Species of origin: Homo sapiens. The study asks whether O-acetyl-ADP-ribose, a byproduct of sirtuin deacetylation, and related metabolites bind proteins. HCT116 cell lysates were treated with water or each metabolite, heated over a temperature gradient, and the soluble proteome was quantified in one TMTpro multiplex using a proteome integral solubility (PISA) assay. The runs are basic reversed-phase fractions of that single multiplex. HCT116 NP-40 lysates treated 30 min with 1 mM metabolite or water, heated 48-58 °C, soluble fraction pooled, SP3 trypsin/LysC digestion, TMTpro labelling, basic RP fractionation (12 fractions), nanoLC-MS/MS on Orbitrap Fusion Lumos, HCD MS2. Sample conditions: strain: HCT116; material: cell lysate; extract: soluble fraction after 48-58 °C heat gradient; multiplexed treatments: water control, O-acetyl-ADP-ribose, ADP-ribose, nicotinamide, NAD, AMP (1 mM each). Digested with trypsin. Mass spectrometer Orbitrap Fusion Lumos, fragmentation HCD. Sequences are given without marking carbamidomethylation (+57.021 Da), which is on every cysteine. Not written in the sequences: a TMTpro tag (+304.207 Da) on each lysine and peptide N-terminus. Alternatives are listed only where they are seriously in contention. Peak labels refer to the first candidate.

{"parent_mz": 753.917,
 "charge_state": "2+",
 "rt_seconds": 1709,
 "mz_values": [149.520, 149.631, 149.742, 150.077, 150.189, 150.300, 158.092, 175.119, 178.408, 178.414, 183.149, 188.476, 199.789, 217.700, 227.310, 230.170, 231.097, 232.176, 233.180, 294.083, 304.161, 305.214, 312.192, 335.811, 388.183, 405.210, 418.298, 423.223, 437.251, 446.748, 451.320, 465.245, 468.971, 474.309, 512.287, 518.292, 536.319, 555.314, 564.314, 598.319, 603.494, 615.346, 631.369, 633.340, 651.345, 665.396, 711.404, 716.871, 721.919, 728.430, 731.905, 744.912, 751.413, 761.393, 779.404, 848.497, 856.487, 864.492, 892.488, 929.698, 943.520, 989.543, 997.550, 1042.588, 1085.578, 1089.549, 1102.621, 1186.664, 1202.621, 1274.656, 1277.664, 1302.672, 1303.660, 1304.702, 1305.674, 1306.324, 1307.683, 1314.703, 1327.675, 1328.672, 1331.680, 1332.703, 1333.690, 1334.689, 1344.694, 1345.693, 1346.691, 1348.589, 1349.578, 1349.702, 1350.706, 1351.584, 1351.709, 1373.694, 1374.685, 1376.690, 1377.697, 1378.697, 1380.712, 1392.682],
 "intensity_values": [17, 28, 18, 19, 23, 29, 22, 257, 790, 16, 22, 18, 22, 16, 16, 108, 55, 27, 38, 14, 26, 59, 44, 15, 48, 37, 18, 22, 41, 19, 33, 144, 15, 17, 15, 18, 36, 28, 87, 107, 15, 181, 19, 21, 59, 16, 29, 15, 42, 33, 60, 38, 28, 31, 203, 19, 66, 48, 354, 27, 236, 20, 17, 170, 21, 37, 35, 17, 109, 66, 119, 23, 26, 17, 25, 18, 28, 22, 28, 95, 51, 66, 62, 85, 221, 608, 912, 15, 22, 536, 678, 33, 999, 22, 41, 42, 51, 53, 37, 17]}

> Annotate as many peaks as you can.
- 175.119: y1
- 304.161: y2
- 405.210: y3
- 518.292: y4
- 615.346: y5
- 728.430: y6
- 856.487: y7
- 943.520: y8
- 1042.588: y9
- 465.245: b1
- 564.314: b2
- 651.345: b3
- 779.404: b4
- 892.488: b5
- 989.543: b6
- 1102.621: b7
- 1332.703: b9
- 158.092: y1-NH3
- 388.183: y3-NH3
- 598.319: y5-NH3
- 711.404: y6-NH3
- 633.340: b3-H2O
- 761.393: b4-H2O
- 1314.703: b9-H2O
- 437.251: a1
- 536.319: a2
- 751.413: a4
- 864.492: a5
- 744.912: p-H2O++
- 312.192: int PLT
- 305.214: whole tag

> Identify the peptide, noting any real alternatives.
1. CVSQLPLTER (secure, 99%)

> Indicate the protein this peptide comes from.
Condensin complex subunit 1 (NCAPD2, Q15021), residues 1229 to 1238.